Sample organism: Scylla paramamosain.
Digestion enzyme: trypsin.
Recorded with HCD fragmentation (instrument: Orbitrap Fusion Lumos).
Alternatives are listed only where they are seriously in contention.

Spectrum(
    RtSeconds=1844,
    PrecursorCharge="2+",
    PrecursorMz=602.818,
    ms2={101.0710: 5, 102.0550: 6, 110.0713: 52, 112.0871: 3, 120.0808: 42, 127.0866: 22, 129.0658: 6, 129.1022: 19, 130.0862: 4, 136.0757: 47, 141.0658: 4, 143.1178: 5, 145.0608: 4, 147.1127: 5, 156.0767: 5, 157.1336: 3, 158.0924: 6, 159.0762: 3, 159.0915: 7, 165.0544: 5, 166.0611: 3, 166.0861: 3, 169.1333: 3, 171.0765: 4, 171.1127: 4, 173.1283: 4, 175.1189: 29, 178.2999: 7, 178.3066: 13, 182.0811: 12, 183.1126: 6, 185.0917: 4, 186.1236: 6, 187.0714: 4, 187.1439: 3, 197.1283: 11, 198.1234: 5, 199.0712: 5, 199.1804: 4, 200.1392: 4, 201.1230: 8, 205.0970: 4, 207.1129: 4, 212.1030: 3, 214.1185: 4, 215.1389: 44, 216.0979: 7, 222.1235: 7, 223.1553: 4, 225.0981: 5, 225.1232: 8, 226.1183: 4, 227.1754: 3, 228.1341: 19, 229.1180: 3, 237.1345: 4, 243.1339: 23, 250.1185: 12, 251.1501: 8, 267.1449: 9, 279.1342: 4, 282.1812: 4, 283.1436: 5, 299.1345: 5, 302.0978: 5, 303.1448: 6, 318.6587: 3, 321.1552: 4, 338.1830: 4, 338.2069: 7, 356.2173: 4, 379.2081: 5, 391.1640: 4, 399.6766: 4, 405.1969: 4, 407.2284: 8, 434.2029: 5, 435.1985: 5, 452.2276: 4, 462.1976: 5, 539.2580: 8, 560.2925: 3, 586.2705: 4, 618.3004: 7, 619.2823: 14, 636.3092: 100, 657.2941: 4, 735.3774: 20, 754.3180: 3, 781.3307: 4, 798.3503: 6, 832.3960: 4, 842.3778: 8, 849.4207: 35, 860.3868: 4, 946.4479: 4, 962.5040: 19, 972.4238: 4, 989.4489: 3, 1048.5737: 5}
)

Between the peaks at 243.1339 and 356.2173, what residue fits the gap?
Taking the difference yields 113.0834, in agreement with leucine or isoleucine (L/I), residue mass 113.0841.

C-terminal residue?
Arginine (R)

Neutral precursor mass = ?
By the relation M = (m/z − 1.00728) × 2, M is 1203.621 Da.

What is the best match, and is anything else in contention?
ELLNVPSNYR
Conf.: very high
Not ruled out: none close

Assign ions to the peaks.
y1: 175.1189
y2: 338.1830
y3: 452.2276
y4: 539.2580
y5: 636.3092
y5^2+: 318.6587
y6: 735.3774
y7: 849.4207
y8: 962.5040
b2: 243.1339
b3: 356.2173
y1-NH3: 158.0924
y2-NH3: 321.1552
y3-NH3: 435.1985
y5-H2O: 618.3004
y5-NH3: 619.2823
y7-NH3: 832.3960
b2-H2O: 225.1232
b3-H2O: 338.2069
a1: 102.0550
a2: 215.1389
internal-VP-CO: 169.1333
internal-PS: 185.0917
internal-NV-CO: 186.1236
internal-VP: 197.1283
internal-LL-CO: 199.1804
internal-LN-CO: 200.1392
internal-NV: 214.1185
internal-LL: 227.1754
internal-LN: 228.1341
internal-PSN: 299.1345
internal-PSNY: 462.1976
R-NH3 immonium: 112.0871
Y immonium: 136.0757

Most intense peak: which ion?
The signal at m/z 636.3092 is annotated y5: the last 5 residues (PSNYR), charge 1+.

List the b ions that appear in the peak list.
b2 and b3.

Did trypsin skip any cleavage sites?
Missed cleavages: none.